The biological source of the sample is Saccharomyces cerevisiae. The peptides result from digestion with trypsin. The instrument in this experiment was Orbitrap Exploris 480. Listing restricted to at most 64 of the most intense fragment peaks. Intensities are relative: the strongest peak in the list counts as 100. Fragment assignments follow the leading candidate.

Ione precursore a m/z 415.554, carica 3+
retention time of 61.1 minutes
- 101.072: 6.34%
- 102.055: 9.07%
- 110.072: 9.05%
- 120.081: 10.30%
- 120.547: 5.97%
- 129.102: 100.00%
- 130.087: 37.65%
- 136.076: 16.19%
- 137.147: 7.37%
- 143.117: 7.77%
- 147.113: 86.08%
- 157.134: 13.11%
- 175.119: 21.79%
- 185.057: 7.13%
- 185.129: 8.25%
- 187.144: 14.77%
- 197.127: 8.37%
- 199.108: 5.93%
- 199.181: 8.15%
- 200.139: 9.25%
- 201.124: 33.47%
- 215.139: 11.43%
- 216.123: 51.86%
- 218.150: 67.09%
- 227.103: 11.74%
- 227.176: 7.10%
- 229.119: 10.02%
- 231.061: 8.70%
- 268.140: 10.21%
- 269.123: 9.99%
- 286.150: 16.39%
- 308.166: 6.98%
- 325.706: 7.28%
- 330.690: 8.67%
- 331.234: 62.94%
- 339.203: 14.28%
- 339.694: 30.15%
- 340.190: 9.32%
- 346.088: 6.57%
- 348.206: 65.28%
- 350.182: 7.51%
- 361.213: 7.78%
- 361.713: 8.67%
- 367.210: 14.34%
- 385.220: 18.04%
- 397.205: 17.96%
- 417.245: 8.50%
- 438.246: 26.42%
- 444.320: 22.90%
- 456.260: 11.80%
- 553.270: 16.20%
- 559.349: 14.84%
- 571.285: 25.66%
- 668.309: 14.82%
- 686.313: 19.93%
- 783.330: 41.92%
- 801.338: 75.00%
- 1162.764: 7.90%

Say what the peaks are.
a(1)+ = 102.055; y(1)-H2O+ = 129.102; y(1)-NH3+ = 130.087; y(1)+ = 147.113; int. LA-CO = 157.134; int. LA = 185.129; int. IL-CO = 199.181; y(2)-H2O+ = 200.139; y(2)-NH3+ = 201.124; y(2)+ = 218.150; int. IL = 227.176; int. DI = 229.119; int. DD = 231.061; b(2)-H2O+ = 268.140; b(2)-NH3+ = 269.123; b(2)+ = 286.150; y(3)+ = 331.234; int. DDD = 346.088; b(3)-H2O+ = 367.210; b(3)+ = 385.220; b(4)-H2O+ = 438.246; y(4)+ = 444.320; b(4)+ = 456.260; b(5)-H2O+ = 553.270; y(5)+ = 559.349; b(5)+ = 571.285; b(6)-H2O+ = 668.309; b(6)+ = 686.313; b(7)-H2O+ = 783.330; b(7)+ = 801.338

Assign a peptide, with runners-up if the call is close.
ERVADDDILAK (firm)